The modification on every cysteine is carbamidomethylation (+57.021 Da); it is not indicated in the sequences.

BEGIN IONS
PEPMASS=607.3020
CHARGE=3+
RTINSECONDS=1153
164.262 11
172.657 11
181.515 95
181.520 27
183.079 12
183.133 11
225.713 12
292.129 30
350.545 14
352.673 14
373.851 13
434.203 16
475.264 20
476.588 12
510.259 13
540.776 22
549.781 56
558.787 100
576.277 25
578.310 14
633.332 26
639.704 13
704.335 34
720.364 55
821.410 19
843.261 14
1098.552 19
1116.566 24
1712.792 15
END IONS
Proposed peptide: AAYQAAGAPPTTSASTAQR, probability 90%
Chemical formula: C76H122N24O28 | Explained intensity: 58% | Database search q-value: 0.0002 | From protein: dual-specificity kinase (CHLRE_02g146500v5, A0A2K3E3Q1) | Location: 274-292 | Organism: Chlamydomonas reinhardtii | Order not shown by the fragments: A1-Q4, G7-A8, P10-T11, A14-S15, T16-R19
Fragment annotation: 475.264: y(4) | 633.332: y(6) +AS | 720.364: y(7) +S | 821.410: y(8) +T | 510.259: y(10)++ +PT | 1116.566: y(11) +P | 558.787: y(11)++ | 434.203: b(4) | 576.277: b(6) +AA | 704.335: b(8) +GA | 1098.552: y(11)-H2O | 549.781: y(11)-H2O++ | 292.129: int YQ

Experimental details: The sample comes from Chlamydomonas reinhardtii. Sample details: strain: CC-4422 (dhc1b-3, mt+); genotype: dhc1b-3 temperature-sensitive dynein-2 heavy chain mutant; material: cilia; treatment: 34 °C for 10 hours, in situ DSSO cross-linking; medium: Tris-acetate-phosphate (TAP); extract: DSSO cross-linked peptides, size exclusion chromatography fraction; fraction: SEC C4. Protein digestion was performed with trypsin. Spectra were acquired on Orbitrap Eclipse.